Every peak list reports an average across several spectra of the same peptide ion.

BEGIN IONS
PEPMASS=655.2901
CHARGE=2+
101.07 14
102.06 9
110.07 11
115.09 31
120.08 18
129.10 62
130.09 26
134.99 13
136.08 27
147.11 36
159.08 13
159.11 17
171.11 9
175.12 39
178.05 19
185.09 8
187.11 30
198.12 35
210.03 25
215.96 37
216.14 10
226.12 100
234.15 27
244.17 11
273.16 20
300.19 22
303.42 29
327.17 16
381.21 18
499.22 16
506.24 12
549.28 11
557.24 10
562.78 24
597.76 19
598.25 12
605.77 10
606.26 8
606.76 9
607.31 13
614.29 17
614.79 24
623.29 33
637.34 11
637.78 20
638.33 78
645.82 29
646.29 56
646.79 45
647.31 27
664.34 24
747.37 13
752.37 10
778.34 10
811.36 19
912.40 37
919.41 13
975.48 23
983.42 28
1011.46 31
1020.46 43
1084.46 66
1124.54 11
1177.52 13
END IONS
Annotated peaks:
imm. Q 101.07
imm. E 102.06
imm. F 120.08
y1-H2O 129.10
y1-NH3 130.09
y1 147.11
a2 198.12
y2-H2O 216.14
b2 226.12
y2 234.15
b3 327.17
y3 381.21
b5 499.22
y11-H2O^2+ 597.76
y11-NH3^2+ 598.25
y11^2+ 606.76
y5 607.31
precursor-CH4SO^2+ 623.29
y6-NH3 647.31
y7-CH4SO 747.37
y7 811.36
y9-CH4SO 919.41
y9 983.42
y10-CH4SO 1020.46
y10 1084.46
Best match: PQTGDM(ox)GPEFSK
Estimated confidence: very high
Chemical formula: C55H84N14O21S | Calculated monoisotopic mass: 1308.5656 Da | Intensity explained: 44% | Bonds covered: 8 of 11 | Stretches of unproven order: G4-D5, M6-G7, P8-E9

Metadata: Biological source: Escherichia coli. Fragmentation type: HCD.